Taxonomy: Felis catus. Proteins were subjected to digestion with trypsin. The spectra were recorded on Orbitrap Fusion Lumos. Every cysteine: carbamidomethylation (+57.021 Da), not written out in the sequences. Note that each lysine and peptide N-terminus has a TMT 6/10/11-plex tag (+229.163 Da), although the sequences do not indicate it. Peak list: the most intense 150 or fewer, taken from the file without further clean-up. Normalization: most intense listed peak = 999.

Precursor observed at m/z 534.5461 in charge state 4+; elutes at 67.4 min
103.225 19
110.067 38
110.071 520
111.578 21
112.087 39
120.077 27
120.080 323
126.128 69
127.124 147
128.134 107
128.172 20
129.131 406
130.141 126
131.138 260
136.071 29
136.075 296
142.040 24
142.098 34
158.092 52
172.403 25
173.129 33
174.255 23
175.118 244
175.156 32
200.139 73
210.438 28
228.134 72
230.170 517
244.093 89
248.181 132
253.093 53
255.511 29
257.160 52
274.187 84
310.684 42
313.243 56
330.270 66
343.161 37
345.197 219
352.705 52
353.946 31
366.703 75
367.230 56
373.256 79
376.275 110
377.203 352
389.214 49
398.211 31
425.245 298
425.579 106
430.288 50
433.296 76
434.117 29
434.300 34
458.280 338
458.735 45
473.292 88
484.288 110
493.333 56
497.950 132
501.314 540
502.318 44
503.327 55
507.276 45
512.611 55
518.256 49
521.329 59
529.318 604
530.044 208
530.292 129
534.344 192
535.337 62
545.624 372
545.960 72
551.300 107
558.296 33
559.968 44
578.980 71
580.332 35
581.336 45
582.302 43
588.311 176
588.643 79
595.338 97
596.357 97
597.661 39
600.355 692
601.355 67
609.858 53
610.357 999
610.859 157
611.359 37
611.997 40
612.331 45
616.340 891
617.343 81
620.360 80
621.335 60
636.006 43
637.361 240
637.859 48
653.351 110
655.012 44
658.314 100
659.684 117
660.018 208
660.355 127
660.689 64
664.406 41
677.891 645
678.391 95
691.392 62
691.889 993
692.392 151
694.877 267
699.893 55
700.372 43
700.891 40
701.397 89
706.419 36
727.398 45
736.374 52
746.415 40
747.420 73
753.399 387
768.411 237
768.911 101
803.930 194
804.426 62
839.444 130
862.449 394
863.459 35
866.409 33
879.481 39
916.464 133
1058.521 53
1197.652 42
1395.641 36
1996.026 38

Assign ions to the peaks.
110.071 → imm. H
112.087 → imm. R-NH3
120.080 → imm. F
126.128 → tag reporter
127.124 → tag reporter
128.134 → tag reporter
129.131 → tag reporter
130.141 → tag reporter
131.138 → tag reporter
136.075 → imm. Y
158.092 → y1-NH3
175.118 → y1
200.139 → int. QV-CO
228.134 → int. QV
230.170 → intact tag
244.093 → int. DQ
253.093 → int. HD
257.160 → y2-NH3
274.187 → y2
343.161 → int. DQV
345.197 → b1
373.256 → y3
377.203 → y6²⁺
425.245 → y8³⁺
425.579 → y8³⁺+i
430.288 → a2
458.280 → b2
458.735 → y7²⁺
473.292 → int. DK
484.288 → y4-NH3
493.333 → int. KY-CO
501.314 → y4
502.318 → y4+i
507.276 → b9³⁺
512.611 → y10³⁺
521.329 → int. KY
529.318 → b3
530.044 → prec-H2O⁴⁺
530.292 → prec-NH3⁴⁺
545.624 → b10³⁺
545.960 → b10³⁺+i
559.968 → y12³⁺
588.311 → b11³⁺
588.643 → b11³⁺+i
597.661 → y13³⁺
600.355 → b4
601.355 → b4+i
610.357 → b7²⁺
610.859 → b7²⁺+i
611.359 → b7²⁺+2i
616.340 → y5
617.343 → y5+i
620.360 → int. FDK
621.335 → b12³⁺
637.361 → y8²⁺
637.859 → y8²⁺+i
691.392 → int. AFDK
691.889 → b8²⁺
692.392 → b8²⁺+i
694.877 → y9²⁺
736.374 → y6-NH3
747.420 → b5
753.399 → y6
768.411 → y10²⁺
768.911 → y10²⁺+i
803.930 → y11²⁺
804.426 → y11²⁺+i
839.444 → y12²⁺
862.449 → b6
863.459 → b6+i
916.464 → y7

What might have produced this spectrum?
1. DLAAFDKYHDQVVR: 99%

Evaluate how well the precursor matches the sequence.
The calculated value is m/z 534.5467, and the resulting error is -1.1 ppm.

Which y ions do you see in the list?
y1, y2, y3, y4, y5, y6, y7, y8, y9, y10, y11, y12 and y13.

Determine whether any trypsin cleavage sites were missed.
Missed after K7; count 1.

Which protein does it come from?
Leukotriene A(4) hydrolase (LTA4H, A0ABI7XWI5), residues 582 to 595.